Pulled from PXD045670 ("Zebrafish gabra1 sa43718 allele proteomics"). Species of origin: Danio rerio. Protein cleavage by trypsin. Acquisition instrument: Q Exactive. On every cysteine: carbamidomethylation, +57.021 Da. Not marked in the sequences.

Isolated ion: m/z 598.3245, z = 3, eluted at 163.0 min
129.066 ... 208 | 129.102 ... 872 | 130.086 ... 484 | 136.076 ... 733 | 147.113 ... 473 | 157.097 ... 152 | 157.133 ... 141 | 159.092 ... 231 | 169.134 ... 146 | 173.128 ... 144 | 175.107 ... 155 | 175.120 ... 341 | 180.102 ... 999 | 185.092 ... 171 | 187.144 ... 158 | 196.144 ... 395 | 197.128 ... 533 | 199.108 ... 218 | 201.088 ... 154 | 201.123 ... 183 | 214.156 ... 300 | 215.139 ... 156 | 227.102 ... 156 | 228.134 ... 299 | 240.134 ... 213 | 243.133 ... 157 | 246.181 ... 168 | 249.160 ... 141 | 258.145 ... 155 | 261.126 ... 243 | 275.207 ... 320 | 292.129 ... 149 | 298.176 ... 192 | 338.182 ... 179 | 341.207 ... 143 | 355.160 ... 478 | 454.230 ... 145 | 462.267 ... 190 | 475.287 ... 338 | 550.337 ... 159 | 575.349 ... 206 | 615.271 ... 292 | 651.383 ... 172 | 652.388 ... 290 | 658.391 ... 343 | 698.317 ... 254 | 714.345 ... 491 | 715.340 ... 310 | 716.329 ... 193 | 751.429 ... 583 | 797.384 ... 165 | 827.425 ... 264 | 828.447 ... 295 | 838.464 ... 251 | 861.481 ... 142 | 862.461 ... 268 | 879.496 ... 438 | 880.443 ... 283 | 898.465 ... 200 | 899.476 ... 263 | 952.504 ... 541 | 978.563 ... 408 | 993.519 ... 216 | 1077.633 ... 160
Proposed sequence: LM[Oxidation]TPEQVVQYIAEKK (near certain, 99%)
Modifications: oxidation on M2 | Elemental formula: C80H133N19O25S | Calculated mass: 1791.9441 Da | Matched intensity: 41% | Backbone bonds with an ion: 8 of 14 | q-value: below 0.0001 | Taxon: Danio rerio | Order taken from the database: L1-M2, T3-Q6, Y10-I11, A12-E13
Fragment matches:
129.066 ... 208 (?) | 129.102 ... 872 (y1-H2O) | 130.086 ... 484 (y1-NH3) | 136.076 ... 733 (Y immonium) | 147.113 ... 473 (y1) | 157.097 ... 152 (?) | 157.133 ... 141 (?) | 159.092 ... 231 (?) | 169.134 ... 146 (?) | 173.128 ... 144 (?) | 175.107 ... 155 (?) | 175.120 ... 341 (?) | 180.102 ... 999 (?) | 185.092 ... 171 (?) | 187.144 ... 158 (?) | 196.144 ... 395 (?) | 197.128 ... 533 (b2-CH4SO) | 199.108 ... 218 (?) | 201.088 ... 154 (?) | 201.123 ... 183 (?) | 214.156 ... 300 (?) | 215.139 ... 156 (?) | 227.102 ... 156 (?) | 228.134 ... 299 (?) | 240.134 ... 213 (?) | 243.133 ... 157 (?) | 246.181 ... 168 (?) | 249.160 ... 141 (?) | 258.145 ... 155 (?) | 261.126 ... 243 (b2) | 275.207 ... 320 (y2) | 292.129 ... 149 (?) | 298.176 ... 192 (b3-CH4SO) | 338.182 ... 179 (?) | 341.207 ... 143 (?) | 355.160 ... 478 (int PEQ) | 454.230 ... 145 (int PEQV) | 462.267 ... 190 (?) | 475.287 ... 338 (y4) | 550.337 ... 159 (?) | 575.349 ... 206 (?) | 615.271 ... 292 (?) | 651.383 ... 172 (?) | 652.388 ... 290 (?) | 658.391 ... 343 (?) | 698.317 ... 254 (b6-H2O) | 714.345 ... 491 (?) | 715.340 ... 310 (?) | 716.329 ... 193 (b6) | 751.429 ... 583 (y6) | 797.384 ... 165 (b7-H2O) | 827.425 ... 264 (?) | 828.447 ... 295 (?) | 838.464 ... 251 (?) | 861.481 ... 142 (y7-H2O) | 862.461 ... 268 (y7-NH3) | 879.496 ... 438 (y7) | 880.443 ... 283 (?) | 898.465 ... 200 (?) | 899.476 ... 263 (?) | 952.504 ... 541 (?) | 978.563 ... 408 (y8) | 993.519 ... 216 (?) | 1077.633 ... 160 (y9)